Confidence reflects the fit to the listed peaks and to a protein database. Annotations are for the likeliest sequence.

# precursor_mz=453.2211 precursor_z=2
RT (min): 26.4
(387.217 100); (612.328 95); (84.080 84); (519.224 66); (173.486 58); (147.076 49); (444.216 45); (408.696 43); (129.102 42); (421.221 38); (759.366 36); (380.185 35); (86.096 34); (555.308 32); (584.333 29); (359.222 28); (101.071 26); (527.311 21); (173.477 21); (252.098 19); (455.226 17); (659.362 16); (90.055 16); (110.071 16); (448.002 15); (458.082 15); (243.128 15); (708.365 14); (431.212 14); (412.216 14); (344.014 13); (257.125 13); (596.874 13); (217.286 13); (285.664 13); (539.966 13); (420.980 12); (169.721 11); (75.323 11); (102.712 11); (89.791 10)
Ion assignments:
90.055	y1 +A
147.076	y2 +G
519.224	y6
387.217	b3 +RMV
555.308	b5 +PA
612.328	b6 +G
759.366	b7 +M[Oxidation]
380.185	b7(2+)
408.696	b8(2+) +G
455.226	y6-CH4SO
359.222	a3
527.311	a5
584.333	a6
421.221	prec-CH4SO(2+)
444.216	prec-H2O(2+)
Rank 1: RMVPAGM[Oxidation]GA
Estimated confidence: 99%
Elemental formula: C36H64N12O11S2
Monoisotopic mass: 904.4259 Da
Matched intensity: 55%
Backbone bonds with an ion: 5 of 8
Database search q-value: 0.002
Organism: Homo sapiens
Neutral mass: 904.428 Da
Residues whose order the peaks leave open: R1-V3, P4-A5

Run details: The sample under study is from Homo sapiens. Proteolytic digestion was not part of the sample preparation. The peptide ions were fragmented by HCD; the mass spectrometer was Orbitrap Fusion.